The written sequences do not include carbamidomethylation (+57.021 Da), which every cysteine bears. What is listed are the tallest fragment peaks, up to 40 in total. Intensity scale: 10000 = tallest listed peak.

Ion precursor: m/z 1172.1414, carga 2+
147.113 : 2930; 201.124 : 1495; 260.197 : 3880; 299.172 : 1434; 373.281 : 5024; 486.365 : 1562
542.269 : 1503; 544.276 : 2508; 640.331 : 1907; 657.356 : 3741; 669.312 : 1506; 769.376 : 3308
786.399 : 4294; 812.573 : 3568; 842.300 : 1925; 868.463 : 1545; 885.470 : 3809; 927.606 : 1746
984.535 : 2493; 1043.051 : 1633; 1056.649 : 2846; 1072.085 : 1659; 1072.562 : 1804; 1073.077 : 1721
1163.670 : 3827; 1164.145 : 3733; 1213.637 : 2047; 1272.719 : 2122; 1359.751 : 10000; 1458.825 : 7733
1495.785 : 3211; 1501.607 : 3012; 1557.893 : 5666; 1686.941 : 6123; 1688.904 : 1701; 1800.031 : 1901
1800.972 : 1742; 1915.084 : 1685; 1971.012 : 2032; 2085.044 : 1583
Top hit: VTTQNLEVVSTDEDRGLILIK
Probability: 99%
Modifications: none; Elemental formula: C101H175N27O36; Calculated monoisotopic mass: 2342.2693 Da; Explained intensity: 70%; Bonds covered: 14 of 20; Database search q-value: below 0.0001
Fragment matches:
147.113 : 2930 y1; 201.124 : 1495 b2; 260.197 : 3880 y2; 299.172 : 1434 n/a; 373.281 : 5024 y3; 486.365 : 1562 y4
542.269 : 1503 n/a; 544.276 : 2508 b5; 640.331 : 1907 b6-NH3; 657.356 : 3741 b6; 669.312 : 1506 n/a; 769.376 : 3308 b7-NH3
786.399 : 4294 b7; 812.573 : 3568 y7; 842.300 : 1925 n/a; 868.463 : 1545 n/a; 885.470 : 3809 b8; 927.606 : 1746 y8
984.535 : 2493 b9; 1043.051 : 1633 n/a; 1056.649 : 2846 y9; 1072.085 : 1659 y19++; 1072.562 : 1804 n/a; 1073.077 : 1721 n/a
1163.670 : 3827 n/a; 1164.145 : 3733 n/a; 1213.637 : 2047 n/a; 1272.719 : 2122 y11; 1359.751 : 10000 y12; 1458.825 : 7733 y13
1495.785 : 3211 n/a; 1501.607 : 3012 n/a; 1557.893 : 5666 y14; 1686.941 : 6123 y15; 1688.904 : 1701 n/a; 1800.031 : 1901 y16
1800.972 : 1742 n/a; 1915.084 : 1685 n/a; 1971.012 : 2032 b18; 2085.044 : 1583 n/a

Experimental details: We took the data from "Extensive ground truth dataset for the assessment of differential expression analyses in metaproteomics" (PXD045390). Proteins were subjected to digestion with trypsin. MS instrument: Orbitrap Exploris 480 | fragmentation: HCD.